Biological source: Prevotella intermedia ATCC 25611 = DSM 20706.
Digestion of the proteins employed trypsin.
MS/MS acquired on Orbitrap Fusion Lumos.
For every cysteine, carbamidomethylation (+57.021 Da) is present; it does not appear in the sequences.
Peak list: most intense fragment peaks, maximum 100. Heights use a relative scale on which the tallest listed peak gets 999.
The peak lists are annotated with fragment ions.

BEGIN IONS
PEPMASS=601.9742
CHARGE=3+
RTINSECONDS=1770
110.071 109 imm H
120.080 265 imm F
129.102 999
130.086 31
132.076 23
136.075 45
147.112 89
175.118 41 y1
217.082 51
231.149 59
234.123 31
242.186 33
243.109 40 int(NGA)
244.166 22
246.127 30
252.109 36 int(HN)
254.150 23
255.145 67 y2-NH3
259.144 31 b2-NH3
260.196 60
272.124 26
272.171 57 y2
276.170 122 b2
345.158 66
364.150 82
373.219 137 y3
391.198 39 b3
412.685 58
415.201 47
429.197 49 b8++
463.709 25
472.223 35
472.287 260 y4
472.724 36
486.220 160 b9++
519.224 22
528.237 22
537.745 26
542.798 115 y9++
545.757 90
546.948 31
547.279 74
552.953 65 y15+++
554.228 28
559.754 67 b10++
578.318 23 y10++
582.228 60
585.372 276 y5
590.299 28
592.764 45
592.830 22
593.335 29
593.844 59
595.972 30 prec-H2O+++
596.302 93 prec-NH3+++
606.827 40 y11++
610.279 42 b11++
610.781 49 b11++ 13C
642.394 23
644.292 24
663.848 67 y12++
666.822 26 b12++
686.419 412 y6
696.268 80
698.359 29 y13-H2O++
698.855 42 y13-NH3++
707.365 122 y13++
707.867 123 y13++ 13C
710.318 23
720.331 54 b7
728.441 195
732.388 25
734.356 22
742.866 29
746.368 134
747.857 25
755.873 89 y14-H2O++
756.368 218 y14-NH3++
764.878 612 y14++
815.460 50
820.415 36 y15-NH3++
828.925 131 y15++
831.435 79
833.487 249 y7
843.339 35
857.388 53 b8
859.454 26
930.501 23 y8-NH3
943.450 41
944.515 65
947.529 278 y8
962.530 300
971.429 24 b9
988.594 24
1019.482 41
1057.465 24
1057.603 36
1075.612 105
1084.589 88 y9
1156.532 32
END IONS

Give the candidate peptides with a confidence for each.
1. FKN(+0.98)SNGAHNFTIVTPR	0.98